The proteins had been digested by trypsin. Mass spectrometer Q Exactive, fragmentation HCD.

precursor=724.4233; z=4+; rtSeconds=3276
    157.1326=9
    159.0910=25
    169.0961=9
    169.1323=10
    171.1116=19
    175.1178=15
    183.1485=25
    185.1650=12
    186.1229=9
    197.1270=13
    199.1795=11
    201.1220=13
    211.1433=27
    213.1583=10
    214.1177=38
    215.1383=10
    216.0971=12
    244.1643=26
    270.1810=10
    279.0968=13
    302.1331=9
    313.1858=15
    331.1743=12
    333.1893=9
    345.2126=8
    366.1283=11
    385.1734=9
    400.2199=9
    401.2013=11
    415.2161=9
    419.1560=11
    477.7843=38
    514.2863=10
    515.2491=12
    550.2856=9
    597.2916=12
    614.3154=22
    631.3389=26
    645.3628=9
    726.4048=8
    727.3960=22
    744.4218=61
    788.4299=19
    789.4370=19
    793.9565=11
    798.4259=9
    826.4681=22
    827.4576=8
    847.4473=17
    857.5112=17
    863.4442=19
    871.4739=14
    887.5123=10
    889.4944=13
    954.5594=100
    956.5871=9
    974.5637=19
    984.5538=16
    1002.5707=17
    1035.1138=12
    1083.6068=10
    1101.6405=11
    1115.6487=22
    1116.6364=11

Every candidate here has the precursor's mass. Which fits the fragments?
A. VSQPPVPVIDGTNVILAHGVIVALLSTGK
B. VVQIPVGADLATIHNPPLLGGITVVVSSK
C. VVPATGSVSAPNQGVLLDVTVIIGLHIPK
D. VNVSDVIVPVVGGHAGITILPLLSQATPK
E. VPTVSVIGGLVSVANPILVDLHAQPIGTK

D
How many b and y ions match? 1 for A, 1 for B, 2 for C, 16 for D and 1 for E.

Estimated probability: 0.99
Peak assignments:
954.56 y9
744.42 y7
477.78 y9(2+)
214.12 b2
211.14 internal-LP
631.34 y6
244.16 y2
183.15 internal-LP-CO
826.47 b8
727.40 b7
614.32 b6
171.11 internal-GI
857.51 y8
313.19 b3
201.12 internal-LS
197.13 internal-VP
515.25 b5
185.17 internal-VI-CO
216.10 internal-SQ
1035.11 y21(2+)
597.29 b6-NH3
401.20 internal-VSDV
213.16 internal-VI
215.14 internal-IT
887.51 y18(2+)
169.13 internal-VP-CO
186.12 a2
400.22 b4
302.13 internal-VSD
415.22 internal-SDVI
345.21 y3
726.40 y7-H2O